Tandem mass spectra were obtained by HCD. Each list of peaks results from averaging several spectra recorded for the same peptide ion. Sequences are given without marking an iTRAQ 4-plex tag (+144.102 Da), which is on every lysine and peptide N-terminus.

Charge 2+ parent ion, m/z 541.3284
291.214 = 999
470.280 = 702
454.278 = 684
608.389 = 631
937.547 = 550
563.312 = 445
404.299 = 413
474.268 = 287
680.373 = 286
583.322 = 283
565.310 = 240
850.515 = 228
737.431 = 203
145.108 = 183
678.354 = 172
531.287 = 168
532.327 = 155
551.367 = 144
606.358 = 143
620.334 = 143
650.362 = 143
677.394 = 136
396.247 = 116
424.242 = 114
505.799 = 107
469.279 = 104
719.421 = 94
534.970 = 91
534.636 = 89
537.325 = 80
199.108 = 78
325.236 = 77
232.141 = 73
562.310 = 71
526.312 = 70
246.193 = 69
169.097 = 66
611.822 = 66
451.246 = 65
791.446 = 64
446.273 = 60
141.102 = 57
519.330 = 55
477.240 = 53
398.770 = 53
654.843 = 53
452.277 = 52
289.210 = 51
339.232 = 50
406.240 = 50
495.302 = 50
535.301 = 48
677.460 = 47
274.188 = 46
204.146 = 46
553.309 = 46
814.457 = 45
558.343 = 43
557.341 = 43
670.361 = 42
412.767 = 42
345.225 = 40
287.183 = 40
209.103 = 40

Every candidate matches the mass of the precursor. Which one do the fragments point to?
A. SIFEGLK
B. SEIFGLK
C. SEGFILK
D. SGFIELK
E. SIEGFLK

E: SIEGFLK.

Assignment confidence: 99%
Peaks accounted for:
tag ion 145.11
a1 204.15
b1 232.14
y1-NH3 274.19
y1 291.21
b2 345.23
y2 404.30
a3 446.27
b3 474.27
b4 531.29
precursor-H2O^2 532.33
y3 551.37
y4 608.39
a5 650.36
b5 678.35
y5-H2O 719.42
y5 737.43
b6 791.45
y6 850.52